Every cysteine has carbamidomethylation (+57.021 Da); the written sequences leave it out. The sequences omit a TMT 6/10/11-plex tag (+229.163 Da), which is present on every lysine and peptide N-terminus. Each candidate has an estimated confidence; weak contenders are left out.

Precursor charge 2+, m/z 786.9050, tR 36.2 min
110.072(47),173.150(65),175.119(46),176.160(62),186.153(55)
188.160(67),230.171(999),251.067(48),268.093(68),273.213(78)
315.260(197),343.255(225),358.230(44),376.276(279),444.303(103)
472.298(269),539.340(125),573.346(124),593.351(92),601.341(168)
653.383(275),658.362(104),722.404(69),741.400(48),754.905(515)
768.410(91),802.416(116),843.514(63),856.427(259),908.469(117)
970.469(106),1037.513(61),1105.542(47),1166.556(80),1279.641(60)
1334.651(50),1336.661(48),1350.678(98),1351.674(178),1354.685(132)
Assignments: y1 +K at 376.276, y2 +Y at 539.340, y3 +N at 653.383, y4 +D at 768.410, b1 +L at 343.255, b2 +E at 472.298, b3 +E at 601.341, b4 +G at 658.362, y6-CH4SO at 908.469, y7-CH4SO at 1037.513, y8-CH4SO at 1166.556, b5-CH4SO at 741.400, b6-CH4SO at 856.427, b7-CH4SO at 970.469, a1 at 315.260, a2 at 444.303, a3 at 573.346, p-CH4SO²⁺ at 754.905, cleaved tag at 230.171
Putative IDs:
#1 LEEGM(ox)DNYK | firm
Elemental formula: C62[13C]8H111N13[15N]2O23S
Theoretical neutral mass: 1571.7907 Da
Error: +3.0 ppm
Bonds covered: 8 of 8
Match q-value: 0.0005
Source protein: Glutathione S-transferase omega-1 (Gsto1, O09131)
Order not shown by the fragments: none

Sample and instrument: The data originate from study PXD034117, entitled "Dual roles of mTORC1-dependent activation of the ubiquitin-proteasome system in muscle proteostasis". The sample is from Mus musculus. The sample: material: skeletal muscle. Digestion enzyme: trypsin. Acquired on Q Exactive HF.